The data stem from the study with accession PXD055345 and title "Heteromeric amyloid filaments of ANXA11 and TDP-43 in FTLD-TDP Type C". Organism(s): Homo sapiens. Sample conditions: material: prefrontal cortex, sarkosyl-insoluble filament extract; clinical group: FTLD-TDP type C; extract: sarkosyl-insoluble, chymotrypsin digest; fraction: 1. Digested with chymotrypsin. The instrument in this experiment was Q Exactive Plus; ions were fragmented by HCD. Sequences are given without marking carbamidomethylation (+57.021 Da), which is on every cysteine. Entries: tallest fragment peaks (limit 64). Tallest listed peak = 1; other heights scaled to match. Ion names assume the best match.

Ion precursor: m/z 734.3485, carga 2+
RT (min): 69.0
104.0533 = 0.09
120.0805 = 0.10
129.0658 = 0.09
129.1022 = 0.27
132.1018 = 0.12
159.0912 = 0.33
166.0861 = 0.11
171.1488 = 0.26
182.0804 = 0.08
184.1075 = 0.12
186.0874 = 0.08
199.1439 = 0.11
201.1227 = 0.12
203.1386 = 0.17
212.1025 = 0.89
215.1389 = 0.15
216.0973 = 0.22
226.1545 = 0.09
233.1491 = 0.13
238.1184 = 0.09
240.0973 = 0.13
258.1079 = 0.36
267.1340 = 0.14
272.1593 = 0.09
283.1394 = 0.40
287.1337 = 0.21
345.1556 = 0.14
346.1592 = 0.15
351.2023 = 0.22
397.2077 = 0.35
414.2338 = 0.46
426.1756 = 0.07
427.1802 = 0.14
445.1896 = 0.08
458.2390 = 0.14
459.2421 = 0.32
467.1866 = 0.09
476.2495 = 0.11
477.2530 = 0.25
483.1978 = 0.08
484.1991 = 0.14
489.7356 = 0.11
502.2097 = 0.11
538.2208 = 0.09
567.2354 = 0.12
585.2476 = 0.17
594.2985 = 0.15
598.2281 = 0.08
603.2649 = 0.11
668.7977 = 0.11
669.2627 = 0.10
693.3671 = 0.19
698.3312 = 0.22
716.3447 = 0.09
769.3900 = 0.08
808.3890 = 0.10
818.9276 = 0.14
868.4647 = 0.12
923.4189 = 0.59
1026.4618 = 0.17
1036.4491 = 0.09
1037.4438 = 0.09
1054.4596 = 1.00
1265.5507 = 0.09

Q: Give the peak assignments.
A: [(132.1018, "y1 +L"), (203.1386, "y2 +A"), (414.2338, "y4 +PN"), (216.0973, "b2 +TN"), (287.1337, "b3 +A"), (594.2985, "b6 +VAH"), (693.3671, "b7 +V"), (808.3890, "b8 +D"), (923.4189, "b9 +D"), (1054.4596, "b10 +M"), (1265.5507, "b12 +PN"), (668.7977, "b13^2 +A"), (397.2077, "y4-NH3"), (1036.4491, "b10-H2O"), (1026.4618, "a10"), (283.1394, "internal-PNA"), (467.1866, "internal-HVDD"), (104.0533, "Imm-M"), (1037.4438, "b10-H2O M+1")]

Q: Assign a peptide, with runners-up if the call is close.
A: TNAVAHVDDMPNAL
How sure: secure
Alternatives: n/a

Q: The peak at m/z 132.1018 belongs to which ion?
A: At m/z 132.1018: y1, corresponding to the last residue (L), charge 1+.

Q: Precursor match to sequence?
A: m/z (calc) = 734.3485; error = 0.0 ppm.

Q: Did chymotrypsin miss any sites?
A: None present.